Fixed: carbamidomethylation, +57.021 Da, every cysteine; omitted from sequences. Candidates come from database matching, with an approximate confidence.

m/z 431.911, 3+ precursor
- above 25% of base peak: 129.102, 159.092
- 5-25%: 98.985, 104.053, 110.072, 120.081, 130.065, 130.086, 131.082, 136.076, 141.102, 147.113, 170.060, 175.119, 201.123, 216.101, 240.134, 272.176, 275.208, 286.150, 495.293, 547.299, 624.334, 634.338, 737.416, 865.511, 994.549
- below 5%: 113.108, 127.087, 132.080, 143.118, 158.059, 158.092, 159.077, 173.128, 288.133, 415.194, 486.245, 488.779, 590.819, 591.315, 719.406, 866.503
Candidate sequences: {"IWEKLEGYKK": "99%"}
Modified residues: none; Matched intensity: 55%; Bond coverage: 8 of 9; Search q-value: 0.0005; Neutral mass: 1292.711 Da
Fragment annotation: 147.11 y1, 275.21 y2, 495.29 y4, 624.33 y5, 737.42 y6, 865.51 y7, 994.55 y8, 590.82 y9 2+, 129.10 y1-H2O, 130.09 y1-NH3, 719.41 y6-H2O, 488.78 y8-H2O 2+, 272.18 a2, 136.08 imm. Y, 159.09 imm. W

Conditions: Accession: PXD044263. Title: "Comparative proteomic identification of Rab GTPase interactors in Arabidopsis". The specimen is from Arabidopsis thaliana. Sample details: strain: Col-0; material: roots; treatment: naphthyl acetic acid; dose: 5 µM; time: 3 days after treatment (17 days growth); medium: 0.3x Murashige and Skoog, 1% sucrose, liquid; extract: anti-GFP co-immunoprecipitation of crosslinked microsomes. Peptides were generated by digestion with trypsin. These spectra were measured on Q Exactive.